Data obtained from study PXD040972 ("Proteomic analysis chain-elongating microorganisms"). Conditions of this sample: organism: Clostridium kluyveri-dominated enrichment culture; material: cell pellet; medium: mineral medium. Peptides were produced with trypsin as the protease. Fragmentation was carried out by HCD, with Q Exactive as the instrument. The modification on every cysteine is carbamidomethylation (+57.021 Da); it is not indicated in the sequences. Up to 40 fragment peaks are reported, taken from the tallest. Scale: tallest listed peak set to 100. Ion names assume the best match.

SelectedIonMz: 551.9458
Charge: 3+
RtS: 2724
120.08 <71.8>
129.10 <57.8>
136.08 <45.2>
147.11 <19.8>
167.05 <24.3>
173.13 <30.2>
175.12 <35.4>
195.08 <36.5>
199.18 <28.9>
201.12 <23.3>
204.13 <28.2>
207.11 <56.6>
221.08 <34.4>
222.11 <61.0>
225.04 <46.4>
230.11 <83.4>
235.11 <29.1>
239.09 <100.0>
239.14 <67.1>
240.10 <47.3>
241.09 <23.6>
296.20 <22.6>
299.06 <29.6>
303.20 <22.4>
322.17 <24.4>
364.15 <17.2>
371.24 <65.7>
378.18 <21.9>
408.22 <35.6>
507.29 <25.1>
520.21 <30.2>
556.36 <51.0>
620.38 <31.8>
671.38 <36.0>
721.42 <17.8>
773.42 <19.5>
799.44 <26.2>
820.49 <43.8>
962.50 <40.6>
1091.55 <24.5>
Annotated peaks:
y1 +R: 175.12
y3 +PV: 371.24
y5 +GK: 556.36
y6 +D: 671.38
y7 +Q: 799.44
y8 +Y: 962.50
y9 +E: 1091.55
b2 +TQ: 230.11
int. SFE: 364.15
immonium F: 120.08
immonium Y: 136.08
Suggested sequence: TQVSFEYQDGKPVR
ID confidence: 99%
Precursor error: -0.2 ppm
Intensity explained: 32%
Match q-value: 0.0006
Precursor neutral mass: 1652.816 Da
Order not shown by the fragments: T1-Q2, V3-F5, G10-K11, P12-V13